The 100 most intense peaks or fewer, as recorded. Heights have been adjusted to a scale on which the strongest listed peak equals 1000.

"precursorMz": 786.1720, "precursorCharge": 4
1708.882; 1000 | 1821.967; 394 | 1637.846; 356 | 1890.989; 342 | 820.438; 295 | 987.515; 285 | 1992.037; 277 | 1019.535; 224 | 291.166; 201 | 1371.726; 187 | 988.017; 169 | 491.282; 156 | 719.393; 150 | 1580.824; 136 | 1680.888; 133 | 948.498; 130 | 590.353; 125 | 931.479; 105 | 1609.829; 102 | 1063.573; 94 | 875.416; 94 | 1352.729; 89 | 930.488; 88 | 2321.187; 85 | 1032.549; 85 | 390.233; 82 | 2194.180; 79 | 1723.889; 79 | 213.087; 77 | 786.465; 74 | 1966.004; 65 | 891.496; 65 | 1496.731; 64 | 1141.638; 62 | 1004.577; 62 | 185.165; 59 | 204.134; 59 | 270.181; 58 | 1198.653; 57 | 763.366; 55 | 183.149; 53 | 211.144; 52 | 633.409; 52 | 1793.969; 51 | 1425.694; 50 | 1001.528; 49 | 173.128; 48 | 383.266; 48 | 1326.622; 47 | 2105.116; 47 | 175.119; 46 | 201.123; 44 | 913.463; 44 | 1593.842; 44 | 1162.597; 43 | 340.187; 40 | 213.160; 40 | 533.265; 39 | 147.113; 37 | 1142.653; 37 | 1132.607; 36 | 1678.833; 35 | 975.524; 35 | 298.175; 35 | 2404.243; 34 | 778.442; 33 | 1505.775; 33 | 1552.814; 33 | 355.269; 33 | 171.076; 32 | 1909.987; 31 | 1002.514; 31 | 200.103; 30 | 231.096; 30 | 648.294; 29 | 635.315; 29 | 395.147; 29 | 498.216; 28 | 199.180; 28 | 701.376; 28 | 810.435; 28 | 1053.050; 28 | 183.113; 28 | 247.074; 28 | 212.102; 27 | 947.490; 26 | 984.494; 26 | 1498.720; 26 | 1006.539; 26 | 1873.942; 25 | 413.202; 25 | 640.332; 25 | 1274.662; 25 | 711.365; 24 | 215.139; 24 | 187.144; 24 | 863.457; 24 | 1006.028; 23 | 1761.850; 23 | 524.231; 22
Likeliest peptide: VLGLLHEELHGPGPMGALSTLAQTEVTVSGK
Match confidence: 99%
Chemical formula: C138H229N37O44S
Precursor error: +1.6 ppm
Share of listed intensity explained: 66%
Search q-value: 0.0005
Order not shown by the fragments: V1-L2, L5-H6, P12-G13, P14-M15, S19-L21
Marked peaks: y1 at 147.113; internal-LS-CO at 173.128; internal-LS-H2O at 183.113; a2 at 185.165; internal-TL-CO at 187.144; internal-AQ at 200.103; internal-LS at 201.123; y2 at 204.134; internal-GPG at 212.102; internal-TE-H2O at 213.087; b2 at 213.160; internal-TL at 215.139; internal-TE at 231.096; b3 at 270.181; y3 at 291.166; a4 at 355.269; b4 at 383.266; y4 at 390.233; y5 at 491.282; y6 at 590.353; b6 at 633.409; y7-H2O at 701.376; y7 at 719.393; y8 at 820.438; b8 at 891.496; y9-H2O at 930.488; y9-NH3 at 931.479; y9 at 948.498; y10-H2O at 1001.528; y10-NH3 at 1002.514; b9 at 1004.577; y10 at 1019.535; b10 at 1141.638; b11 at 1198.653; b13 at 1352.729; b15 at 1580.824; b16 at 1637.846; a17 at 1680.888; b17 at 1708.882; a18 at 1793.969; b18 at 1821.967; b19-H2O at 1890.989; b20-H2O at 1992.037; b21-H2O at 2105.116; b22 at 2194.180

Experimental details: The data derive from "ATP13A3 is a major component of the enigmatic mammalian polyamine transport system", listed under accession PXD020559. Sample organism: Cricetulus griseus. The sample: strain: CHO cells; material: cells; extract: membrane fraction. Enzyme used for proteolysis: trypsin. For these measurements the instrument was Q Exactive HF. The peak lists were processed by MaxQuant, which moves fragments of known charge to their 1+ m/z.